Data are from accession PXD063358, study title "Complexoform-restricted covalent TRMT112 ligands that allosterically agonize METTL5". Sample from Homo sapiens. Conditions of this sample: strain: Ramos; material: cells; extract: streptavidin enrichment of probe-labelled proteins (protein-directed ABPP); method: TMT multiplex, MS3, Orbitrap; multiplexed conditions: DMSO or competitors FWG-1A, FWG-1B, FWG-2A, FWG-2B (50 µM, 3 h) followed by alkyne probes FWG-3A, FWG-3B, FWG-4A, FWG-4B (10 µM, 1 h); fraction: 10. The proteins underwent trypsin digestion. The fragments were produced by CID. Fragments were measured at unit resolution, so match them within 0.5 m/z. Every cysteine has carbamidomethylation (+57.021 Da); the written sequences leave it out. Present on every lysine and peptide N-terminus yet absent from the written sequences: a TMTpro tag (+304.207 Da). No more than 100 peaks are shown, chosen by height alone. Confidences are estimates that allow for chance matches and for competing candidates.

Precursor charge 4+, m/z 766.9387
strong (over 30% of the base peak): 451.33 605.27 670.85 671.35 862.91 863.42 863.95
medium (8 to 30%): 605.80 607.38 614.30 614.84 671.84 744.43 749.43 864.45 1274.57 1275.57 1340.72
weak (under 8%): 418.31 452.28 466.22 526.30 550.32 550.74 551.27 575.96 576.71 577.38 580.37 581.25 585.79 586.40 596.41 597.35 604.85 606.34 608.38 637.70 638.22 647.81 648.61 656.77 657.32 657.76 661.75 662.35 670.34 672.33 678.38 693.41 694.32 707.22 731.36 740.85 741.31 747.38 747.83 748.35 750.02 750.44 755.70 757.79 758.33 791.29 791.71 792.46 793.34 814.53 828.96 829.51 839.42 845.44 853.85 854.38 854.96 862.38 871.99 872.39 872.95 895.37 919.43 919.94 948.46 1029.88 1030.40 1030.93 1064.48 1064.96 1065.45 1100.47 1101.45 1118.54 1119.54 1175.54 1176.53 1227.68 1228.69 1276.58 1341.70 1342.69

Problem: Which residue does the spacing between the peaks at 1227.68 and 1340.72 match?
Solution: Between the peaks lies a gap of 113.04, matching leucine or isoleucine (L/I), for which the residue mass is 113.08.

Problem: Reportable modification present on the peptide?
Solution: No, there is none to report.

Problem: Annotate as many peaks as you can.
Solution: 451.33 is y1, 550.32 is y2, 607.38 is y3, 814.53 is y13^2, 863.42 is y14^2, 1275.57 is y22^2, 418.31 is b1, 744.43 is b4, 1227.68 is b9, 614.30 is b9^2, 1340.72 is b10, 670.85 is b10^2, 452.28 is y1 isotope, 608.38 is y3 isotope, 1228.69 is b9 isotope, 1341.70 is b10 isotope

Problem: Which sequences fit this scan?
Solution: LPQTPLDTGIPFPPVFSTSSAGVK
Conf.: 90%

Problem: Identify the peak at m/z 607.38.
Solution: The m/z 607.38 peak is y3, meaning the last 3 residues (GVK), charge 1+.

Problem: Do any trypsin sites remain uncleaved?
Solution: No missed sites.

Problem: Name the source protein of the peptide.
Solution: Lysine-specific demethylase 3B (KDM3B, Q7LBC6), residues 1304 to 1327.

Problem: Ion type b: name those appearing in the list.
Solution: b1, b4, b9 and b10.